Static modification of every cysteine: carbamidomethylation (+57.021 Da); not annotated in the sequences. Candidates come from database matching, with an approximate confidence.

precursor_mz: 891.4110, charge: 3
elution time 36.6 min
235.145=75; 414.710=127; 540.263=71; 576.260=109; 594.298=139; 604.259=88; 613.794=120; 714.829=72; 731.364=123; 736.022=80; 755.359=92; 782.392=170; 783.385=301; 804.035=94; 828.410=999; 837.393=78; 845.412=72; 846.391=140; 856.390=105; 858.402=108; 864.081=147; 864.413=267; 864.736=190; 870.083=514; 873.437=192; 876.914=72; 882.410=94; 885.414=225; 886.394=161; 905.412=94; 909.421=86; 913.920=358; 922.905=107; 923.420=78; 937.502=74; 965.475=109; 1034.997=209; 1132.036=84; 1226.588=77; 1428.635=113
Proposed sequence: VYM[+15.9949]GHGGKPW[+15.9949]VSDFNHPHYQAGR
Confidence in the match: 0.35
Observed mass: 2671.211 Da
Interpreted peaks:
ion	m/z
a2	235.145
y7^2+	414.710
y9^2+	540.263
a5	576.260
y5	594.298
b5	604.259
y10^2+	613.794
y12^2+	714.829
y6	731.364
y13-18^2+	755.359
b8-64	782.392
y21^3+	804.035
y7	828.410
b8	846.391
y14-18^2+	856.390
prec-64^3+	870.083
prec-18^3+	885.414
y15-17^2+	905.412
y15^2+	913.920
b16^2+	922.905
y8	965.475
y18^2+	1034.997
y20^2+	1132.036
y10	1226.588
y12	1428.635

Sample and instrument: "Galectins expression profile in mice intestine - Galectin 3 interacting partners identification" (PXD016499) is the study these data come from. The sample under study is from Mus musculus. Experimental condition: strain: C57BL/6; material: jejunum enterocytes. Digestion enzyme: trypsin. Fragmentation was done with HCD.